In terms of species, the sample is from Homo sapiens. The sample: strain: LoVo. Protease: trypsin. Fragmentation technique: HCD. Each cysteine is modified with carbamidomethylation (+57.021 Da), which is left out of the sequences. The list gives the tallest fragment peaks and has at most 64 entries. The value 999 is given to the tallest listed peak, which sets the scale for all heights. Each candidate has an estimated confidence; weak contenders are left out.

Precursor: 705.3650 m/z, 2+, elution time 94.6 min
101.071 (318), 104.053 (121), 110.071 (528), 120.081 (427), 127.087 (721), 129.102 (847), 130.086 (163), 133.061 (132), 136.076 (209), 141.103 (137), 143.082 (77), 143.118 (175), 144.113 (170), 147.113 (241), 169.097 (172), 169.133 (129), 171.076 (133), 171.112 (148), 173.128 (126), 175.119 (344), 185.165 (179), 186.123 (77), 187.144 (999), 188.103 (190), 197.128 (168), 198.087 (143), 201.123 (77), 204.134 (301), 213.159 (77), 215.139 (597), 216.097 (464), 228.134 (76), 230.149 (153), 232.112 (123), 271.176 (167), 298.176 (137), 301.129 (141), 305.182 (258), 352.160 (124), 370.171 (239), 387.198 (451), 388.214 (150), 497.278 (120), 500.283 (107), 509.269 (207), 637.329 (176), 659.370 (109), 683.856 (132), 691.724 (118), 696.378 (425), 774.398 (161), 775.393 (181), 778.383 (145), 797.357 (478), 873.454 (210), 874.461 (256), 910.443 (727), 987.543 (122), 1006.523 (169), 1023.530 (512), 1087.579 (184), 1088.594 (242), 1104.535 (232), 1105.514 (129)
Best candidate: NTK(carb)IICQGFTGK
Reliability: 55%
Also possible: (carb)-NTKIICQGFTGK (40%)
The peaks do not settle the modification site.
Source protein: Succinate--CoA ligase [ADP/GDP-forming] subunit alpha, mitochondrial (SUCLG1, P53597); Residues: 55-66; Species: Homo sapiens; Precursor neutral mass: 1408.715 Da
What each peak is (best match): 147.113 (y1); 204.134 (y2); 305.182 (y3); 509.269 (y5); 637.329 (y6); 797.357 (y7); 910.443 (y8); 1023.530 (y9); 216.097 (b2); 387.198 (b3); 500.283 (b4); 129.102 (y1-H2O); 130.086 (y1-NH3); 186.123 (y2-H2O); 198.087 (b2-H2O); 370.171 (b3-NH3); 188.103 (a2); 101.071 (imm(Q)); 120.081 (imm(F))